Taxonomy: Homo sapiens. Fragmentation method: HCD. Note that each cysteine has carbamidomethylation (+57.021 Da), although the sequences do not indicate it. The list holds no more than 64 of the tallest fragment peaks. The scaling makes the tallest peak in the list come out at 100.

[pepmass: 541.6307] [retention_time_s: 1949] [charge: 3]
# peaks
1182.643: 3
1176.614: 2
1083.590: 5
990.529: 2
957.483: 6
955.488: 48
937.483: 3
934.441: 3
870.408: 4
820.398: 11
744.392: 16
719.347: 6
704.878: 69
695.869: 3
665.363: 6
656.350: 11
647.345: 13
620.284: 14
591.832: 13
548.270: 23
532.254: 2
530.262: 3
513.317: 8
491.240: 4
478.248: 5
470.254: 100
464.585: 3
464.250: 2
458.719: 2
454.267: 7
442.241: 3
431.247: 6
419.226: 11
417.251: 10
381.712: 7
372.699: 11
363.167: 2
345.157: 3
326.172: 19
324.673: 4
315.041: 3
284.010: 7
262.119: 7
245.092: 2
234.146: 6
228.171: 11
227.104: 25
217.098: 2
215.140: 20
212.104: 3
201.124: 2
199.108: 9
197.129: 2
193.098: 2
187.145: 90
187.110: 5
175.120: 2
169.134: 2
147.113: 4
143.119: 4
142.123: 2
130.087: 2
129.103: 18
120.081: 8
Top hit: TLPEVKPNPVEGGASK
Reliability: 99%
PTMs: none
Formula: C71H119N19O24
Monoisotopic mass: 1621.8675 Da
Intensity explained: 79%
Bond coverage: 11 of 15
Source protein: Glutamate--cysteine ligase catalytic subunit (GCLC, P48506)
Protein positions: 156-171
Taxon: Homo sapiens
Measured neutral mass: 1621.870 Da
Order taken from the database: T1-L2, P7-N8, G12-A14
Matched peaks: y1-18 (129.103), y1-17 (130.087), y1 (147.113), a2 (187.145), b2-18 (197.129), int. PE-28 (199.108), int. PN (212.104), b2 (215.140), int. PE (227.104), int. VK (228.171), y2 (234.146), int. PEV (326.172), y8(2+) (372.699), y5 (419.226), b8-18(2+) (431.247), int. PEVK (454.267), y14(3+) (470.254), y10(2+) (478.248), y6-18 (530.262), y6 (548.270), y12(2+) (591.832), y7 (647.345), y13(2+) (656.350), int. PEVKPN (665.363), y14-18(2+) (695.869), y14(2+) (704.878), y8 (744.392), y10-18 (937.483), y10 (955.488), y11 (1083.590), y12 (1182.643)